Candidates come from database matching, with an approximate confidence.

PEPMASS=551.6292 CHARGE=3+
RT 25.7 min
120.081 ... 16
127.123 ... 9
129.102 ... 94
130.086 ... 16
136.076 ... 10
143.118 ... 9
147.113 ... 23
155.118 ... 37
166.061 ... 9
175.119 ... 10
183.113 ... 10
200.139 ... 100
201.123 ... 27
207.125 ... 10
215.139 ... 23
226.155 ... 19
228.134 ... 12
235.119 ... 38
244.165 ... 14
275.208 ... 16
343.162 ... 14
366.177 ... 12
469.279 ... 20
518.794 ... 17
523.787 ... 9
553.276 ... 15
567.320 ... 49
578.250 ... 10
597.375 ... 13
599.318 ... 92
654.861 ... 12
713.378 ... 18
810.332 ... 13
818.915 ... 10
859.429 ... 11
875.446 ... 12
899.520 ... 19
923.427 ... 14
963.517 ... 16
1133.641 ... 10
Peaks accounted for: {"147.11": "y1 +K", "275.21": "y2 +K", "963.52": "y8", "599.32": "y10^2 +PH", "713.38": "y12^2 +DI", "228.13": "b2 +(+57.02)-AV", "343.16": "b3 +D", "129.10": "y1-H2O", "130.09": "y1-NH3", "899.52": "y8-CH4SO", "567.32": "y10-CH4SO^2", "200.14": "a2"}
Proposed peptides: {"(+57.02)-AVDIPHM(+15.99)DIEALKK": 0.30}
Observed mass: 1651.866 Da

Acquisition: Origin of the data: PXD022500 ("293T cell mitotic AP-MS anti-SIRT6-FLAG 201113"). This sample is of Homo sapiens origin. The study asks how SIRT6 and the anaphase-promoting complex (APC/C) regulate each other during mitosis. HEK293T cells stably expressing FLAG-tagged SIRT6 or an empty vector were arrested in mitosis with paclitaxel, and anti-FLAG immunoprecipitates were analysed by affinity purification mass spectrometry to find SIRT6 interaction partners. Sample details: strain: HEK293T; material: cells; treatment: paclitaxel (mitotic arrest); time: mitosis; medium: DMEM with 10% fetal bovine serum; extract: anti-FLAG immunoprecipitation, in-gel digest. Peptides were generated by digestion with trypsin. MS/MS on Q Exactive HF, fragmentation by HCD.